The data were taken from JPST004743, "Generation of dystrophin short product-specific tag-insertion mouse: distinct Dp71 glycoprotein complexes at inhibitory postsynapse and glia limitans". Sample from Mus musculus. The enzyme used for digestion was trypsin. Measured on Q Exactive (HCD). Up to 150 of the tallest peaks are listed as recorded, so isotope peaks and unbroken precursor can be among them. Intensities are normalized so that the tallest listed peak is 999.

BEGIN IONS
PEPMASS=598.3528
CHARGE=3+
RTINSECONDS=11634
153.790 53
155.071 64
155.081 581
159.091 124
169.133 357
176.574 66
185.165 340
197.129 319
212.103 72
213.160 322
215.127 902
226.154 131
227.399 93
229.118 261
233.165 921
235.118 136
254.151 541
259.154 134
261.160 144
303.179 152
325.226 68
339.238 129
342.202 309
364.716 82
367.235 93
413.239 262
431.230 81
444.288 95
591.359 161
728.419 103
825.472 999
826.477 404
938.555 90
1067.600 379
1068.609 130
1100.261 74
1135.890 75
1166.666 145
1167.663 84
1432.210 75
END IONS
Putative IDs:
- FLGPVIVEIPHFAALR(me) | 0.85
- other | 0.15
Modified residues: methylation on R16
Intensity explained: 52%
Bonds covered: 8 of 15
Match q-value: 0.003
Protein: Ankyrin-2 (Ank2, Q8C8R3)
Residues: 1040-1055
Species: Mus musculus
Order not fixed by the main ion series: F1-L2, G3-I6, A13-R16
Matched peaks: a2 at 233.165, internal GPV at 254.151, b2 at 261.160, internal IVE at 342.202, y6^2 at 364.716, internal LGPV at 367.235, y7^2 at 413.239, y4 at 444.288, y5 at 591.359, y6 at 728.419, y7 at 825.472, y7 isotope at 826.477, y8 at 938.555, y9 at 1067.600, y9 isotope at 1068.609, y10 at 1166.666, y10 isotope at 1167.663